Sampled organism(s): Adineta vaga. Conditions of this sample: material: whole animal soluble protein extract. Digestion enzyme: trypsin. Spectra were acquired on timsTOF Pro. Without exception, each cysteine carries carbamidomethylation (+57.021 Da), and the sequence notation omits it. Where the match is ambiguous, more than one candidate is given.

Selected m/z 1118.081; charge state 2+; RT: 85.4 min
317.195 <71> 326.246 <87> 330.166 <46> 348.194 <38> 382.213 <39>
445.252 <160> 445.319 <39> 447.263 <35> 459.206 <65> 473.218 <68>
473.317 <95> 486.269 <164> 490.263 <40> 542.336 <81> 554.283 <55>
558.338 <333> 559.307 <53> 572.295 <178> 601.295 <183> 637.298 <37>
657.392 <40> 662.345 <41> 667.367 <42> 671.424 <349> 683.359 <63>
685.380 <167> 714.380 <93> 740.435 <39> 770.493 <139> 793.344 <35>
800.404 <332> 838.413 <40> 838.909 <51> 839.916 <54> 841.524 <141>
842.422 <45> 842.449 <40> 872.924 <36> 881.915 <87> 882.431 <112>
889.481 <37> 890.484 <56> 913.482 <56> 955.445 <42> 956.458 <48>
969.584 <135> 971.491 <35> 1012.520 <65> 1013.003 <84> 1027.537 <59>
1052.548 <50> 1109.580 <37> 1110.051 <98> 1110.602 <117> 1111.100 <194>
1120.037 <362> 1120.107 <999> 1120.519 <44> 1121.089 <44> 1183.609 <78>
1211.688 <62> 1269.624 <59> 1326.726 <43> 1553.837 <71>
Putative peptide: VILFSPTMYNVQQLDPDVR
Confidence in the match: 0.99
Other candidates: none
PTMs: none | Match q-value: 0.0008 | Measured neutral mass: 2234.147 Da | Order not fixed by the main ion series: V1-L3, T7-M8, N10-Q12, P16-R19
Fragment ions: 601.30 is y5 | 486.27 is y4 | 473.32 is b4 | 714.38 is y6 | 881.92 is y15 2+ | 326.25 is b3 | 542.34 is b5-H2O | 1183.61 is y10 | 838.91 is y14 2+ isotope | 1052.55 is b9 | 955.45 is y16 2+ | 838.41 is y14 2+ | 657.39 is b6 | 842.45 is y7 | 445.32 is a4 | 740.44 is b7-H2O | 889.48 is b8 | 1109.58 is parent-NH3 2+ | 872.92 is y15-H2O 2+